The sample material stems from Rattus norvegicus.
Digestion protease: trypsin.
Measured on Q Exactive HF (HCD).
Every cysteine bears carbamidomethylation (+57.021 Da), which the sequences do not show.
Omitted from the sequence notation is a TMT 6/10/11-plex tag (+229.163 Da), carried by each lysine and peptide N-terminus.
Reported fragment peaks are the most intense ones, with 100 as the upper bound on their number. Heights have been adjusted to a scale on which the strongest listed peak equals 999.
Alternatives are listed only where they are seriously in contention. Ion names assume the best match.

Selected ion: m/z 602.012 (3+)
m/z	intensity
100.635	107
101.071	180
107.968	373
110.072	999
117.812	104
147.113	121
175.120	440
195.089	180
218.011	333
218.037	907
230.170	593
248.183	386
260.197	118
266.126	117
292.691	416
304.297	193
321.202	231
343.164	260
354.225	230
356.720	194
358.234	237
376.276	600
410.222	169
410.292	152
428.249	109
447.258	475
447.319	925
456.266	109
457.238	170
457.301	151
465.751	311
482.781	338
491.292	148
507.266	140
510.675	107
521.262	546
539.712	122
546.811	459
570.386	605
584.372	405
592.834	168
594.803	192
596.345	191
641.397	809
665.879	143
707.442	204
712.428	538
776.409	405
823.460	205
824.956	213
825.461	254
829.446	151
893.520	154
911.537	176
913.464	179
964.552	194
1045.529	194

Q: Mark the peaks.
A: 376.276 = y_1, 447.319 = y_2, 584.372 = y_3, 292.691 = y_3^2, 641.397 = y_4, 321.202 = y_4^2, 712.428 = y_5, 356.720 = y_5^2, 911.537 = y_7, 456.266 = y_7^2, 358.234 = b_1, 457.301 = b_2, 570.386 = b_3, 707.442 = b_4, 354.225 = b_4^2, 893.520 = b_6, 447.258 = b_6^2, 964.552 = b_7, 482.781 = b_7^2, 546.811 = b_8^2, 823.460 = y_6-NH3, 596.345 = parent-NH3^3, 195.089 = internal HG, 266.126 = internal AGH, 101.071 = Q immonium, 110.072 = H immonium, 230.170 = intact tag

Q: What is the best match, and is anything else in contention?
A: QVLHGEAQAGHAK
Probability correct: 99%

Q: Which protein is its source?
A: Adenylyltransferase and sulfurtransferase MOCS3 (Mocs3, A0ABK0L1R3), residues 217 to 229.